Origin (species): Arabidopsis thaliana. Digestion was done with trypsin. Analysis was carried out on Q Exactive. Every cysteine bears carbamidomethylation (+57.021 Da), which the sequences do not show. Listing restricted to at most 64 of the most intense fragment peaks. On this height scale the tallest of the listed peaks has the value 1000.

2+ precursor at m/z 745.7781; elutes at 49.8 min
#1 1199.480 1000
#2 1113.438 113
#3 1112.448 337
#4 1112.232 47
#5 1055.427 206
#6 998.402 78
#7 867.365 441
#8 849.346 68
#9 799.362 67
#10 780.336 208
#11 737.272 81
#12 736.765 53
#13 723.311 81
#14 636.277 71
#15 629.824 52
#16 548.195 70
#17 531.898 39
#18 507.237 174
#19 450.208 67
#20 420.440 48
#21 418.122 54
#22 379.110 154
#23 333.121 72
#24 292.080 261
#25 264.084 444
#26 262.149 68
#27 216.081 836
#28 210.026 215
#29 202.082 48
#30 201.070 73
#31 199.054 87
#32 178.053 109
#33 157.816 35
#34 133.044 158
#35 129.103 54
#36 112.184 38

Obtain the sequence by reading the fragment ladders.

Precursor: m/z 745.7781; charge: 2+; neutral mass: 1489.542 Da.

The y-ion series, read from the C-terminus, with a start of 19.018 (water plus a proton):
y2 262.149: +243.131 = a gap, perhaps D + K, or R + S
y4 450.208: +188.059 = a gap, perhaps G + M
y5 507.237: +57.029 = G
y6 636.277: +129.040 = E
y7 723.311: +87.034 = S
y8 780.336: +57.025 = G
y9 867.365: +87.029 = S
y10 998.402: +131.037 = M
y11 1055.427: +57.025 = G
y12 1112.448: +57.021 = G
y13 1199.480: +87.032 = S
Last y ion to MH+: 291.07 = a gap, perhaps C(+57.02) + M

b series, read from the N-terminus, beginning at a proton (1.007):
b2 292.080: +291.073 = a gap, perhaps C(+57.02) + M
b3 379.110: +87.030 = S

These steps get as far as [291.073]SGGMSGSEG[188.059][243.131], leaving the gaps open.

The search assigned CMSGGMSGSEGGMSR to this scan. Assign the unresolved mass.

Gap 291.073 -> C(+57.02)M (291.071)
Gap 188.059 -> GM (188.062)
Gap 243.131 -> SR (243.133)
The whole peptide comes to 1489.542 Da, against 1489.542 measured.

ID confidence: 99%
Annotation: 133.044 is a(1), 202.082 is internal-SGG, 262.149 is y(2), 264.084 is a(2), 292.080 is b(2), 333.121 is internal-MSGG, 379.110 is b(3), 418.122 is b(4)-H2O, 450.208 is y(4), 507.237 is y(5), 636.277 is y(6), 723.311 is y(7), 736.765 is parent-H2O++, 737.272 is parent-NH3++, 780.336 is y(8), 849.346 is y(9)-H2O, 867.365 is y(9), 998.402 is y(10), 1055.427 is y(11), 1112.448 is y(12), 1199.480 is y(13)